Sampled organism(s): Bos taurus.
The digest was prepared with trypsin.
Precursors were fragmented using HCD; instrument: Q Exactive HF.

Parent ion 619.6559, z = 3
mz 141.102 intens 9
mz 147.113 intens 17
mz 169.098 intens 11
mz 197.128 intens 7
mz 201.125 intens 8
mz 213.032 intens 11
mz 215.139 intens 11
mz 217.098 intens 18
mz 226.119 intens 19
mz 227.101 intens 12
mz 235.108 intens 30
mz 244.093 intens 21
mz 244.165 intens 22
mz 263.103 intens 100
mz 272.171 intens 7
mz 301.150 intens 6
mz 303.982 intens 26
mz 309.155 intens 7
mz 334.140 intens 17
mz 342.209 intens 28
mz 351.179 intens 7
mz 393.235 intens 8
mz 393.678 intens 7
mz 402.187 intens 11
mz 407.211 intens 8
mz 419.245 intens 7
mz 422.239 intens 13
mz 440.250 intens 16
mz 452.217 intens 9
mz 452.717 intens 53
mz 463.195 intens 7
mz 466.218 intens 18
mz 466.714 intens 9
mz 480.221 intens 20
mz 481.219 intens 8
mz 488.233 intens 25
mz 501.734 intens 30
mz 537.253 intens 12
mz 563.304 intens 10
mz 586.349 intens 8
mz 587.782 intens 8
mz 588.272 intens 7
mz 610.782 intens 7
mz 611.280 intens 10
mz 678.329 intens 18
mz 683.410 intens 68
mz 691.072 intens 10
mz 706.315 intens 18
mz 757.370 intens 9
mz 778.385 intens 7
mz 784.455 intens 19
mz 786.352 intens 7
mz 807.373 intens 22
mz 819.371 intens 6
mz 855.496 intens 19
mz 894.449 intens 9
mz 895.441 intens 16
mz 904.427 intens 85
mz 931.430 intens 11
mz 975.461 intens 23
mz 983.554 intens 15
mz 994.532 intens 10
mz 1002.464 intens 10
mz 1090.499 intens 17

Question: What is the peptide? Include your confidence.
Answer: VNHEPEPAGAATPGATLPK
Reliability: very strong

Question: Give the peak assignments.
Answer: y7 683.410, b10^2+ 501.734, y7^2+ 342.209, y2 244.165, b4 480.221, y8 784.455, int(PAG) 226.119, y9 855.496, b9^2+ 466.218, b6 706.315, y1 147.113, int(PGATL) 440.250, y11 983.554, b11^2+ 537.253, b9 931.430, b7^2+ 402.187, b10 1002.464, int(PEPAG) 452.217, b12^2+ 587.782, b7-NH3 786.352, b3 351.179, b7-NH3^2+ 393.678, b4-NH3 463.195, y9-H2O^2+ 419.245, int(GAAT) 301.150
Likely also present: FDAPEDSSLEK (2+, m/z 619.28): b2 263.103, b3 334.140, y5 563.304, y6 678.329, y7 807.373, y8 904.427, y9 975.461